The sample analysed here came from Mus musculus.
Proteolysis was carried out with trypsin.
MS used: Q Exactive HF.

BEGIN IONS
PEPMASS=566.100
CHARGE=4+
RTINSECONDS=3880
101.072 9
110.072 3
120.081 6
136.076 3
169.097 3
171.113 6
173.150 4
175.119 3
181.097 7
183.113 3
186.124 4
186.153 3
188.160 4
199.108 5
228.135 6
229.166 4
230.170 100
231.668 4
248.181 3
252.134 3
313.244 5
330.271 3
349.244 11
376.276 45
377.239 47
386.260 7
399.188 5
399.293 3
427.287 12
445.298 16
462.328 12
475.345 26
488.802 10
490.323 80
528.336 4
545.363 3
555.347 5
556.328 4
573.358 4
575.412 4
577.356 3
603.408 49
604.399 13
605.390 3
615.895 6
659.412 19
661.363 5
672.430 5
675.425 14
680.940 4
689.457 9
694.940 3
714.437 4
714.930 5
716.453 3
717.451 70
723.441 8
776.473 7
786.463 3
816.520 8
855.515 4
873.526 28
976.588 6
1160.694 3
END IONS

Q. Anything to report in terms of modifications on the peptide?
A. Yes, it has a TMT 6/10/11-plex tag on the N-terminus, a TMT 6/10/11-plex tag on K8 and a TMT 6/10/11-plex tag on K14.

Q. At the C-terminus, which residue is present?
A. That is lysine (K).

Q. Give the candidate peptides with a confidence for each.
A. (tmt)-FILNVQSK(tmt)PTAEVK(tmt)
Est. probability: 90%
Could also be: none close

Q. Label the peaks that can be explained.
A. imm. Q (101.072), imm. F (120.081), PT-CO internal (171.113), PT-H2O internal (181.097), PT internal (199.108), LN internal (228.135), whole tag (230.170), a1 (349.244), y1 (376.276), b1 (377.239), PTAE internal (399.188), SK(tmt)-H2O internal (427.287), SK(tmt) internal (445.298), a2 (462.328), y2 (475.345), b2 (490.323), QSK(tmt)-H2O internal (555.347), QSK(tmt) internal (573.358), a3 (575.412), b3 (603.408), y7^2 (615.895), y8^2 (659.412), VQSK(tmt) internal (672.430), y4 (675.425), a4 (689.457), b8^2 (694.940), y9-H2O^2 (714.437), y9-NH3^2 (714.930), b4 (717.451), y9^2 (723.441), y5 (776.473), b5 (816.520), y6-H2O (855.515), y6 (873.526)

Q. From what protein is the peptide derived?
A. Titin (Ttn, A2ASS6), residues 34182 to 34195.

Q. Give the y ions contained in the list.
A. y1, y2, y4, y5, y6, y7, y8 and y9.